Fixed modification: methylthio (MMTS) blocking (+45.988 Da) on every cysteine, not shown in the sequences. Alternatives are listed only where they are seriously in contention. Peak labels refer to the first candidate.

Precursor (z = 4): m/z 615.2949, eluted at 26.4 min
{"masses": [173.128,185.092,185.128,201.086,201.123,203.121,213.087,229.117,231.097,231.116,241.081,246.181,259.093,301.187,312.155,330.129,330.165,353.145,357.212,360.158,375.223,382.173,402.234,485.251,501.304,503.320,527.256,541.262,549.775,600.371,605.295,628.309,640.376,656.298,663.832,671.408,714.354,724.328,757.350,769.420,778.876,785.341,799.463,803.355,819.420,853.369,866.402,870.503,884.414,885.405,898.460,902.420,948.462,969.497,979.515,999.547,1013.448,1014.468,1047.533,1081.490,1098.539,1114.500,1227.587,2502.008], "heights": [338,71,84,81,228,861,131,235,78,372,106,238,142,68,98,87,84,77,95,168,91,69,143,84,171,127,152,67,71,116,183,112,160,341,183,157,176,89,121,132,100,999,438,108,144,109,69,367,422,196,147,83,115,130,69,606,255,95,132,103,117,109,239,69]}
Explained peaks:
246.181: y2+ +VK
375.223: y3+ +E
503.320: y4+ +K
640.376: y5+ +H
769.420: y6+ +E
898.460: y7+ +E
969.497: y8+ +A
485.251: y8++
1098.539: y9+ +E
549.775: y9++
1227.587: y10+ +E
663.832: y11++ +V
714.354: y12++ +T
778.876: y13++ +E
803.355: b7+
902.420: b8+ +V
357.212: y3-H2O+
541.262: y9-NH3++
605.295: y10-H2O++
527.256: b5-H2O+
656.298: b6-H2O+
785.341: b7-H2O+
884.414: b8-H2O+
1013.448: b9-H2O+
1114.500: b10-H2O+
173.128: int. TV-CO
201.086: int. EA
201.123: int. TV
213.087: int. ET-H2O
229.117: int. EV
231.097: int. ET
241.081: int. EE-H2O
259.093: int. EE
312.155: int. VET-H2O
330.129: int. EEA
330.165: int. VET
Hits:
#1 EGTTREEVETVEEAEEHKEVK 98%
Mods: none
Chemical formula: C101H164N28O43
Error: -0.1 ppm
Intensity explained: 55%
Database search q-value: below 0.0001
Source protein: Uncharacterized protein LOC103522103 (LOC103522103, A0A1S3DPE4)
Observed mass: 2457.150 Da
Residues whose order the peaks leave open: E1-E7, V20-K21
Further peaks fit a co-eluting peptide: MVEAGAAVVTGPK, 2+, precursor 615.33. Ions: b2+ 231.116, y3+ 301.187, b3+ 360.158, y4+ 402.234, y5+ 501.304, y6+ 600.371, y7+ 671.408, y9+ 799.463, y10+ 870.503, y11+ 999.547

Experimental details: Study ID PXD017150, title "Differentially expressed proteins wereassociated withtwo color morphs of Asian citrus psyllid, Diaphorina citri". organism=Diaphorina citri. Proteolysis was carried out with trypsin. Tandem mass spectra were obtained on Q Exactive.